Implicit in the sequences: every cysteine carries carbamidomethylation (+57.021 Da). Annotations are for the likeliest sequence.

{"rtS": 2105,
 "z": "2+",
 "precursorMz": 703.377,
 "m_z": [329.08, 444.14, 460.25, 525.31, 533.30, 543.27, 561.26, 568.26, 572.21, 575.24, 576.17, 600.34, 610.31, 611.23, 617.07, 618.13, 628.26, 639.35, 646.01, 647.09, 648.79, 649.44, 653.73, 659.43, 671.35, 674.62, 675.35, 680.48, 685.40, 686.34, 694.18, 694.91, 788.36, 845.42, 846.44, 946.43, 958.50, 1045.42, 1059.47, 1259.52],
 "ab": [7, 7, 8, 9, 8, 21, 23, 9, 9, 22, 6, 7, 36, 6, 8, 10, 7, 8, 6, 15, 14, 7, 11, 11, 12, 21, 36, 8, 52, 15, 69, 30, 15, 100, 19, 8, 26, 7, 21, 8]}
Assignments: {"460.25": "y(4)", "575.24": "y(5) +D", "788.36": "y(7) +NV", "845.42": "y(8) +G", "958.50": "y(9) +I", "1059.47": "y(10) +T", "610.31": "y(11)(2+) +C", "653.73": "y(12)(2+) +S", "561.26": "b(5)", "618.13": "b(6) +G", "946.43": "b(9) +NVD", "1259.52": "b(12) +TVL", "329.08": "b(3)-H2O", "543.27": "b(5)-H2O", "600.34": "b(6)-H2O", "533.30": "a(5)", "694.18": "p-H2O(2+)", "576.17": "y(5) 13C", "846.44": "y(8) 13C"}
Proposed sequence: VSCTIGNVDTVLK
Est. probability: 0.90
Other possibilities: none in contention
Mods: only the fixed ones
Chemical formula: C59H104N16O21S
Matched intensity: 59%
Bond coverage: 9 of 12
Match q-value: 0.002
Measured neutral mass: 1404.739 Da

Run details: Experimental condition: run type: standard; material: synthetic tryptic peptide pool. Spectra were acquired by CID fragmentation; the instrument was Orbitrap Fusion ETD. Fragment m/z values are accurate only to about 0.5. The sample consists of synthetic peptides.